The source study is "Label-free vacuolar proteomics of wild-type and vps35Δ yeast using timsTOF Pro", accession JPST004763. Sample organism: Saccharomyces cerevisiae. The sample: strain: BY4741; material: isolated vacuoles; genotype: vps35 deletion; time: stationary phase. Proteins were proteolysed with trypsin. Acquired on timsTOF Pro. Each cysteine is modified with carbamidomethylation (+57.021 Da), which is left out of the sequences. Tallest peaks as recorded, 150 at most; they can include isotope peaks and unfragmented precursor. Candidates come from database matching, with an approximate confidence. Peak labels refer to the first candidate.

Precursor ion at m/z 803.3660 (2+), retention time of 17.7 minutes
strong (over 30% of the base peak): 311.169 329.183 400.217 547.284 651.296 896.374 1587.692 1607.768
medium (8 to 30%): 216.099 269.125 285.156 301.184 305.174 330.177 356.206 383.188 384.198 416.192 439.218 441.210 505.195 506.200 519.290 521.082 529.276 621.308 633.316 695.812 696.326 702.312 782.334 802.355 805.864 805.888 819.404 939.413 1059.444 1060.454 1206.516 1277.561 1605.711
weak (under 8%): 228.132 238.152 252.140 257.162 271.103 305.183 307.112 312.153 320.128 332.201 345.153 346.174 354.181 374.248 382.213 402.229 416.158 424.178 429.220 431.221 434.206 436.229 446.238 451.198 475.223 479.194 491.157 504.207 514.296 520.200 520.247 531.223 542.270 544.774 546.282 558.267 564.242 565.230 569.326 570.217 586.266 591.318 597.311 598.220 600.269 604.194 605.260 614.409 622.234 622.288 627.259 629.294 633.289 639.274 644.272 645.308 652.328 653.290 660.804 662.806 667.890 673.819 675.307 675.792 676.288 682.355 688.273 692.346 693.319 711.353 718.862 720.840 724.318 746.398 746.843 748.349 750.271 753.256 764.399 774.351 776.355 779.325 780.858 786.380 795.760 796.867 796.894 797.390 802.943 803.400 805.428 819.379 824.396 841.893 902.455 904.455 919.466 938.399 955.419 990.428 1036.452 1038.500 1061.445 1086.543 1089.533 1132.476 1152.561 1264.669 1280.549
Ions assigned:
- 439.218: y3
- 651.296: y5
- 782.334: y6
- 896.374: y7
- 1059.444: y8
- 1206.516: y9
- 1277.561: y10
- 639.274: y10²⁺
- 695.812: y11²⁺
- 216.099: b2
- 329.183: b3
- 400.217: b4
- 547.284: b5
- 824.396: b7
- 955.419: b8
- 633.289: y5-H2O
- 311.169: b3-H2O
- 312.153: b3-NH3
- 382.213: b4-H2O
- 383.188: b4-NH3
- 529.276: b5-H2O
- 692.346: b6-H2O
- 693.319: b6-NH3
- 938.399: b8-NH3
- 301.184: a3
- 519.290: a5
- 1605.711: p
- 1060.454: y8+i
Putative IDs:
1) NTIAFYNMPDYEK - confident, 99%
Modifications: none
Precursor error: -0.4 ppm
Matched intensity: 41%
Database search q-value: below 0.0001
Protein's organism: Saccharomyces cerevisiae
Precursor neutral mass: 1604.717 Da